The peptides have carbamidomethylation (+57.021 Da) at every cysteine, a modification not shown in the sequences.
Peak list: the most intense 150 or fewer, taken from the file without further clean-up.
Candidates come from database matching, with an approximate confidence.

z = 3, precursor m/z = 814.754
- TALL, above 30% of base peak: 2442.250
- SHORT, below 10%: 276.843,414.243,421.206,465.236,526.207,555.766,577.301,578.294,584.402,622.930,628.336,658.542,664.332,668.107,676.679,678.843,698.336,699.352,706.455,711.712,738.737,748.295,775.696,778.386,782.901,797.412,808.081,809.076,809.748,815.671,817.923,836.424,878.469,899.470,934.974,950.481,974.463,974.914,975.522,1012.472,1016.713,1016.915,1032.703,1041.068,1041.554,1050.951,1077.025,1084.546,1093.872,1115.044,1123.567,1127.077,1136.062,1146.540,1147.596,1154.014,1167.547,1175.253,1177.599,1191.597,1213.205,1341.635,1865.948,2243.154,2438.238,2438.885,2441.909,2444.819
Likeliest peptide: AQYK(hib)SLTGIEYKPVSATGAEDK, probability 0.35
Ions assigned:
b4	577.30
b5	664.33
y15^2	782.90
prec-NH3^3	809.08
b7	878.47
y10	974.46
y11-H2O	1084.55
b10	1177.60
y18	1865.95
y20	2243.15
prec	2442.25

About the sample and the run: Sample origin: Mus musculus. Recorded for this sample: material: kidney. Digestion: trypsin. Recorded on timsTOF Pro. Fragment peaks have been charge-reduced to 1+ wherever their charge could be determined.